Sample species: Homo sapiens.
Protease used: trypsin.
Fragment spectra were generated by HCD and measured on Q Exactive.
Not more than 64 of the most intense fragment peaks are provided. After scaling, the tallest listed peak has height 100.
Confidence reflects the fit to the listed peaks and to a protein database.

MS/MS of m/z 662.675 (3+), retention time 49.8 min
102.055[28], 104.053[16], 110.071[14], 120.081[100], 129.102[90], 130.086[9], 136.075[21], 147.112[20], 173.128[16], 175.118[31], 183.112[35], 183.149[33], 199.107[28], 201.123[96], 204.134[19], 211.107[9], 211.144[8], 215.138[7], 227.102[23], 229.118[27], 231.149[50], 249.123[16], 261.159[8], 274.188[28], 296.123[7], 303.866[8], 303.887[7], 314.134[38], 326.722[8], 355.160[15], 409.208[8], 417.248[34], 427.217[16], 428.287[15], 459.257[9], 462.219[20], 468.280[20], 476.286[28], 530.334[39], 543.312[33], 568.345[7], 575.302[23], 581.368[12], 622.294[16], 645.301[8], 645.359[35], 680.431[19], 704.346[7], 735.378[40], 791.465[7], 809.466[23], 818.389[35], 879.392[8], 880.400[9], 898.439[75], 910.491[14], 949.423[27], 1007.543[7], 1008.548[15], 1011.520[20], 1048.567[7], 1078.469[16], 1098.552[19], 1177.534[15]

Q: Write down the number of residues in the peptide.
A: Residues: 17.

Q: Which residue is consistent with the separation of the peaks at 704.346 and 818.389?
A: Observed 114.043, residue mass 114.043, matched to asparagine (N).

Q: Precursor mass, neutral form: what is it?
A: With 1.00728 as the proton mass, (m/z − 1.00728) × 3 = 1985.003 Da.

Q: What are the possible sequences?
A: EVPIKEIVEMNEIEEGK
Confidence: 0.99
Close rivals: nothing close

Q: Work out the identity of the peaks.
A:
  147.11 y_1
  204.13 y_2
  462.22 y_4
  575.30 y_5
  704.35 y_6
  818.39 y_7
  949.42 y_8
  1078.47 y_9
  1177.53 y_10
  229.12 b_2
  809.47 b_7
  129.10 y_1-18
  130.09 y_1-17
  211.11 b_2-18
  791.47 b_7-18
  102.06 a_1
  201.12 a_2
  468.28 int PIKE
  581.37 int PIKEI
  680.43 int PIKEIV
  104.05 M immonium

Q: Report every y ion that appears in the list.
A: y1, y2, y4, y5, y6, y7, y8, y9 and y10.

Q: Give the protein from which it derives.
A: STE20-like serine/threonine-protein kinase (SLK, Q9H2G2), residues 599 to 615.

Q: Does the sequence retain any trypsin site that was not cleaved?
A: 1 altogether: after K5.

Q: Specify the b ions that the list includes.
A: b2 and b7.